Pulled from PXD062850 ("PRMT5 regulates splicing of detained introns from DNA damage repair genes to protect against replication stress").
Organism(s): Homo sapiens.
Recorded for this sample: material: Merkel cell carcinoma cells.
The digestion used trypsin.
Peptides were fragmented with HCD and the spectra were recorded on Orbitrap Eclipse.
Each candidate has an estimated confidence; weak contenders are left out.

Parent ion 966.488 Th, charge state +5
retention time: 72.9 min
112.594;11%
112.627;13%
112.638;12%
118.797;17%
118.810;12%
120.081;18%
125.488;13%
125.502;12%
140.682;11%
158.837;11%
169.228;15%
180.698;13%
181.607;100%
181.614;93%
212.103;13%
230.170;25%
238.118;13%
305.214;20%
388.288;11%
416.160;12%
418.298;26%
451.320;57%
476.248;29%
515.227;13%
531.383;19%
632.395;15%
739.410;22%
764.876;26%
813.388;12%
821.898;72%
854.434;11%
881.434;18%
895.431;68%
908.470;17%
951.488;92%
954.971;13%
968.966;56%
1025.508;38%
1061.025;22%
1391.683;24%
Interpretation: (tmtpro)-LITEENEEEHNFFLAPGTC(cam)VVDTGITNSQTLIPDC(cam)QK(tmtpro) (confidence 90%)
Mods: a TMTpro tag on the N-terminus, carbamidomethylation on C19, carbamidomethylation on C35 and a TMTpro tag on K37 | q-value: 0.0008 | Taxon: Homo sapiens | Observed mass: 4827.404 Da | Order not fixed by the main ion series: T3-E9, P16-I32, C35-Q36
Identified fragments: {"imm F": 120.08, "tag ion": 305.21, "internal PGTC(cam)": 416.16, "b1": 418.30, "y1": 451.32, "y5++": 476.25, "internal PGTC(cam)V": 515.23, "b2": 531.38, "y3": 739.41, "b10++": 764.88, "b11-NH3++": 813.39, "b11++": 821.90, "y4": 854.43, "b12++": 895.43, "y5": 951.49, "b13++": 968.97, "b14++": 1025.51, "b15++": 1061.03, "b9": 1391.68}